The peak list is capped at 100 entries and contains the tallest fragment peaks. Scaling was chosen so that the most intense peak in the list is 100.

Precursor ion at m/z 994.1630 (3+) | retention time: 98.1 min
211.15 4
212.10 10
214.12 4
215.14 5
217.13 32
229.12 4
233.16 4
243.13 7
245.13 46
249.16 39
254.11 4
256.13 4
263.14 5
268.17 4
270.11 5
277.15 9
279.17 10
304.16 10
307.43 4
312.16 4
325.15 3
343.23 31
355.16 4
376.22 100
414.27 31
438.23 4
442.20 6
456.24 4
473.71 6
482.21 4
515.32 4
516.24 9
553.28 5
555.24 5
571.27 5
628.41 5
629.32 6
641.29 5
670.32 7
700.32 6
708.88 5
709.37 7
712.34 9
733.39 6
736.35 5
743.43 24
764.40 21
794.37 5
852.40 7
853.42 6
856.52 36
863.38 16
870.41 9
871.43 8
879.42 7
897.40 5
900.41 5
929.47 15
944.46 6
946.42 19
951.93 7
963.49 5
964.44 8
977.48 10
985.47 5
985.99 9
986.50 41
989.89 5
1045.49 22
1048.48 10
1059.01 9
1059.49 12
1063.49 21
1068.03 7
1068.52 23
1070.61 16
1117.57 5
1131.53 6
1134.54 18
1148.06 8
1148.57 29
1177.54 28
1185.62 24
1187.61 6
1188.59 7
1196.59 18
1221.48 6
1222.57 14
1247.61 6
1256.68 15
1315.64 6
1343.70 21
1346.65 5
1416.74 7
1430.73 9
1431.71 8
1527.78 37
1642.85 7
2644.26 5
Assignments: 249.16: a2, 1527.78: y15, 856.52: y8, 414.27: y4, 343.23: y3, 1185.62: y11, 743.43: y7, 764.40: y15^2, 1343.70: y13, 1070.61: y10, 1256.68: y12, 1222.57: b11-18, 277.15: b2, 1430.73: y14, 1059.01: y20-17^2, 571.27: int(PGTTVD), 628.41: y6, 515.32: y5, 256.13: int(PGT), 268.17: int(IPG)
Match: YIPGTTVDEYTVNPSSADDVIDLTAPVK - probable
Modified residues: none
Elemental formula: C132H206N30O48
Calculated monoisotopic mass: 2979.4601 Da
Mass error: +2.4 ppm
Bond coverage: 13 of 27
Protein match: Uncharacterized protein (GL50803_0086815, A8B4V3)
Position in protein: 271-298
Measured neutral mass: 2979.467 Da
Termini: one end was not made by the enzyme
Residues whose order the peaks leave open: Y1-I2, P3-N13, D19-V20, P26-K28

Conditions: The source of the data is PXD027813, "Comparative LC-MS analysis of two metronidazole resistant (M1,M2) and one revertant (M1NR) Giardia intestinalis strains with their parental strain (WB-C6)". The sample was taken from Giardia lamblia ATCC 50803. The sample: material: trophozoite cells; medium: TYI-S-33; strain: WB-C6; genotype: parental, metronidazole sensitive. Digestion protease: trypsin. Fragmentation was carried out by HCD, with Q Exactive Plus as the instrument.